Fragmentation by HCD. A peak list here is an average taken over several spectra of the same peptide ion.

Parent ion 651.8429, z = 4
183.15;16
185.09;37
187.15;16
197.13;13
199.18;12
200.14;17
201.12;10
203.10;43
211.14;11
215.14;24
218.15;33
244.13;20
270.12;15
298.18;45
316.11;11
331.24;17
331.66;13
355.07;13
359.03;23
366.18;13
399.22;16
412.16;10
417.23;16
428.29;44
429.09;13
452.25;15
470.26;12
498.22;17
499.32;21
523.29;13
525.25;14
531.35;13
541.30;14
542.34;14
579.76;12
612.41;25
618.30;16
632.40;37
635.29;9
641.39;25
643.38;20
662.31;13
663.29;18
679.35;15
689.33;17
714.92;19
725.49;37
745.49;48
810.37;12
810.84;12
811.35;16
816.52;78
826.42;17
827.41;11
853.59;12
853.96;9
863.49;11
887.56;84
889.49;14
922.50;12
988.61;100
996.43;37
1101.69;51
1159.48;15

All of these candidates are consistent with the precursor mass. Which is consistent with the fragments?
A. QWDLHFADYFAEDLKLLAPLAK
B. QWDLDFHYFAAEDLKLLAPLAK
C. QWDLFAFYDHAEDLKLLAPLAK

A.

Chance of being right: 99%
Fragment ions:
218.15	y_2
331.24	y_3
428.29	y_4
499.32	y_5
612.41	y_6
725.49	y_7
853.59	y_8
641.39	y_12 2+
714.92	y_13 2+
853.96	y_15 2+
889.49	y_16 2+
662.31	b_10 2+
200.14	y_2-H2O
201.12	y_2-NH3
632.40	y_12-H2O 2+
412.16	b_3-H2O
525.25	b_4-H2O
663.29	b_5-NH3
331.66	b_5-H2O 2+
810.37	b_6-NH3
996.43	b_8-NH3
498.22	b_8-H2O 2+
1159.48	b_9-NH3
579.76	b_9-H2O 2+
810.84	b_13-H2O 2+
811.35	b_13-NH3 2+
316.11	int AED
366.18	int DLH